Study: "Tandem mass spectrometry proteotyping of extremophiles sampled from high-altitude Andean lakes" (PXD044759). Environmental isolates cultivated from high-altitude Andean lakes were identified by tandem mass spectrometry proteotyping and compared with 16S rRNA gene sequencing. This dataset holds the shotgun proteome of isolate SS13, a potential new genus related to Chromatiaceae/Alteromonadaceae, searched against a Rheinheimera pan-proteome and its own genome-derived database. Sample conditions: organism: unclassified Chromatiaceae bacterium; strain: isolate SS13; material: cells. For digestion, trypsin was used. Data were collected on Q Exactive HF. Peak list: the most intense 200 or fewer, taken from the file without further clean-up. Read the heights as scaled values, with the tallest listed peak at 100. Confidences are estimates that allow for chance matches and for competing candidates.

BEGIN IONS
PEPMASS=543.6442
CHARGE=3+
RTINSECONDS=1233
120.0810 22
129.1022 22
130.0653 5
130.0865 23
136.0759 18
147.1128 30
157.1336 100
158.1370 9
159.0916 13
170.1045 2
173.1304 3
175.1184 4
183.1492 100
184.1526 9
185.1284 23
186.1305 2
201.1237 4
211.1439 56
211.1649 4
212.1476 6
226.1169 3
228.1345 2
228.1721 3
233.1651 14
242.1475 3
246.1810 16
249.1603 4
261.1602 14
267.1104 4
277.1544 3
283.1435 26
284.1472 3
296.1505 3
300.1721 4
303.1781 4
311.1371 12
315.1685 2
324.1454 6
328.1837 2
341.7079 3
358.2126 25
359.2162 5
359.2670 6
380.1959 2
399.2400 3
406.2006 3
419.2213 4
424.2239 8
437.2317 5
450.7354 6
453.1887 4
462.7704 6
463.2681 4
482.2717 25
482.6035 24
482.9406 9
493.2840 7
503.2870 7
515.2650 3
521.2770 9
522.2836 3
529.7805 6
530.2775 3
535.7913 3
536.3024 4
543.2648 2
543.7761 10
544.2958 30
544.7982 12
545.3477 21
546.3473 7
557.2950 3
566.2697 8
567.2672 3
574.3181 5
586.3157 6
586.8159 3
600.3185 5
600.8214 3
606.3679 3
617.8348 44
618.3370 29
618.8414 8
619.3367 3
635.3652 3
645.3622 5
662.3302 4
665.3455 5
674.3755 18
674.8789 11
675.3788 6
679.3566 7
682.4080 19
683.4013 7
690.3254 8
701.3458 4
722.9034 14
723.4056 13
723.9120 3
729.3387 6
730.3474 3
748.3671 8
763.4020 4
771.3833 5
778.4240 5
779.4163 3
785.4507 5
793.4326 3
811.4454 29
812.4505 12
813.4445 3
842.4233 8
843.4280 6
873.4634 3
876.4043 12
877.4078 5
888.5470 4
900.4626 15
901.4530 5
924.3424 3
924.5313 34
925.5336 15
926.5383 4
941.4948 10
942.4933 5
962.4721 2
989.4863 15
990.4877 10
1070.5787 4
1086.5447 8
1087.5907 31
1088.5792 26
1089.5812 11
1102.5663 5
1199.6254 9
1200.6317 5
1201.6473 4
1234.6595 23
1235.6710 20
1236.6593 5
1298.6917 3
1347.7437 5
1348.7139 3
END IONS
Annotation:
120.0810,F immonium
129.1022,y(1)-H2O
130.0865,y(1)-NH3
136.0759,Y immonium
147.1128,y(1)
157.1336,a(2)
158.1370,a(2) iso1
159.0916,W immonium
183.1492,IP-CO internal
184.1526,IP-CO internal iso1
185.1284,b(2)
186.1305,b(2) iso1
211.1439,IP internal
212.1476,IP internal iso1
228.1721,y(2)-H2O
233.1651,LF-CO internal
246.1810,y(2)
249.1603,YL-CO internal
261.1602,LF internal
267.1104,EH internal
277.1544,YL internal
283.1435,FY-CO internal
284.1472,FY-CO internal iso1
296.1505,HW-CO internal
300.1721,WL internal
311.1371,FY internal
324.1454,HW internal
341.7079,y(5)^2
358.2126,PLF internal
359.2162,PLF internal iso1
359.2670,y(3)
380.1959,LEH internal
399.2400,WLV internal
406.2006,YLE internal
424.2239,LFY internal
437.2317,HWL internal
453.1887,EHW internal
462.7704,y(7)^2
463.2681,y(7)^2 iso1
482.2717,y(11)^3
482.6035,y(11)^3 iso1
482.9406,y(11)^3 iso2
521.2770,PLFY internal
522.2836,PLFY internal iso1
535.7913,y(8)-NH3^2
545.3477,y(4)
546.3473,y(4) iso1
566.2697,LEHW internal
617.8348,y(9)^2
618.3370,y(9)^2 iso1
618.8414,y(9)^2 iso2
674.3755,y(10)^2
674.8789,y(10)^2 iso1
675.3788,y(10)^2 iso2
682.4080,y(5)
722.9034,y(11)^2
723.4056,y(11)^2 iso1
723.9120,y(11)^2 iso2
763.4020,PLFYLE internal
793.4326,y(6)-H2O
811.4454,y(6)
812.4505,y(6) iso1
924.5313,y(7)
925.5336,y(7) iso1
926.5383,y(7) iso2
1070.5787,y(8)-NH3
1087.5907,y(8)
1234.6595,y(9)
1235.6710,y(9) iso1
1347.7437,y(10)
Potential peptides: {"AIPLFYLEHWLVK": "99%"}
Molecular formula: C83H121N17O17
Matched intensity: 71%